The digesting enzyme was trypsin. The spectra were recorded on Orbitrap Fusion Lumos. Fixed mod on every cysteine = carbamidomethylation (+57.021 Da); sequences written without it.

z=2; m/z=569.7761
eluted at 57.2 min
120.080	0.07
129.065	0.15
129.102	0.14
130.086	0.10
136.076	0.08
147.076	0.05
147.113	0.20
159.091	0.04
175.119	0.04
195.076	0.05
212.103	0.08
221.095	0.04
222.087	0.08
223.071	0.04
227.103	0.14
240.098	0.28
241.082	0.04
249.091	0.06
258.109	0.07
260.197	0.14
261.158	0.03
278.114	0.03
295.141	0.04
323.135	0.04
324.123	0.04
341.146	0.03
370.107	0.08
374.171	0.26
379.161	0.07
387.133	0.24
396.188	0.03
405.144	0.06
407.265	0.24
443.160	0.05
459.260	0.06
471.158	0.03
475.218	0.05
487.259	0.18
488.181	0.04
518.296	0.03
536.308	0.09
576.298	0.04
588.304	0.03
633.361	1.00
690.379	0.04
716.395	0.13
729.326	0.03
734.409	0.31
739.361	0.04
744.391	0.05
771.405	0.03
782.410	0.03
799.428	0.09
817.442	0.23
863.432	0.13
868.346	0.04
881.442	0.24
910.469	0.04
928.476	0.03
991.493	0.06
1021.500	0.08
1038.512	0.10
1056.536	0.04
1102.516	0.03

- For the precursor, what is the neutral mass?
  Multiplying (m/z − 1.00728) by 2 gives a neutral mass of 1137.538 Da.

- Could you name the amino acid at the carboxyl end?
  K, that is, lysine.

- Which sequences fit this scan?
  EQM[+15.9949]TPEFLK, 0.99

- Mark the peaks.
    147.113 y1 +K
  260.197 y2 +L
  407.265 y3 +F
  536.308 y4 +E
  633.361 y5 +P
  734.409 y6 +T
  881.442 y7 +M[+15.9949]
  258.109 b2 +EQ
  405.144 b3 +M[+15.9949]
  129.102 y1-18
  130.086 y1-17
  518.296 y4-18
  716.395 y6-18
  817.442 y7-64
  863.432 y7-18
  991.493 y8-18
  240.098 b2-18
  241.082 b2-17
  341.146 b3-64
  387.133 b3-18
  488.181 b4-18
  221.095 internal M[+15.9949]T-28
  227.103 internal PE
  249.091 internal M[+15.9949]T
  261.158 internal FL
  374.171 internal PEF
  475.218 internal TPEF
  487.259 internal PEFL
  120.080 immonium F

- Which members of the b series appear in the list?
  b2 and b3.